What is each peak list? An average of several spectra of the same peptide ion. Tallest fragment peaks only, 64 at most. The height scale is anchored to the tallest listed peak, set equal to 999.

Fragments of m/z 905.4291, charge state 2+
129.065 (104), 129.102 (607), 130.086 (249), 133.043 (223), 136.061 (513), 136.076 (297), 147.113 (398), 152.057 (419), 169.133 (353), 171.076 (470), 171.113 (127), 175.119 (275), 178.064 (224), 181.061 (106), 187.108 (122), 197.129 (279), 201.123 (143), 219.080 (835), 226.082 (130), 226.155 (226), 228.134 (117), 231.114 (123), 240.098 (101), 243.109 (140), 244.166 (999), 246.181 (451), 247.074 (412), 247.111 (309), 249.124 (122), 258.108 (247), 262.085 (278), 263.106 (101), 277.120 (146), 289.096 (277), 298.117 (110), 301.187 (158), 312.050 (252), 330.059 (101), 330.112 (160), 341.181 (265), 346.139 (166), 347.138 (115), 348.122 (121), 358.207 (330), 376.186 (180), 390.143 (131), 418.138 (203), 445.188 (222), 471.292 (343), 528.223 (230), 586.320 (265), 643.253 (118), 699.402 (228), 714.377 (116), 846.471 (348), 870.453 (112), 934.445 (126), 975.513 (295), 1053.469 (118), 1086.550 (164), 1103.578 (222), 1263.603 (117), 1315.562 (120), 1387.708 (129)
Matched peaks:
244.166  y2
129.102  y1-18
147.113  y1
846.471  y7
471.292  y4
358.207  y3
975.513  y8
586.320  y5
341.181  y3-17
130.086  y1-17
699.402  y6
226.155  y2-18
133.043  Imm-C(cam)
1103.578  y9
418.138  int. C[Carbamidomethyl]QE
376.186  int. FID
1086.550  y9-17
330.112  int. DMT-18
390.143  int. TC[Carbamidomethyl]Q
348.122  int. DMT
1263.603  y10
Hits:
1. AKDMTC[Carbamidomethyl]QEFIDLNPK (prob. 0.99)
Chemical formula: C77H124N20O26S2
Matched intensity: 39%
Bond coverage: 10 of 14
Source protein: Acid stress chaperone HdeB (hdeB, P0AET2)
Taxon: Escherichia coli

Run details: The sample analysed here came from Escherichia coli. Fragmentation method: HCD.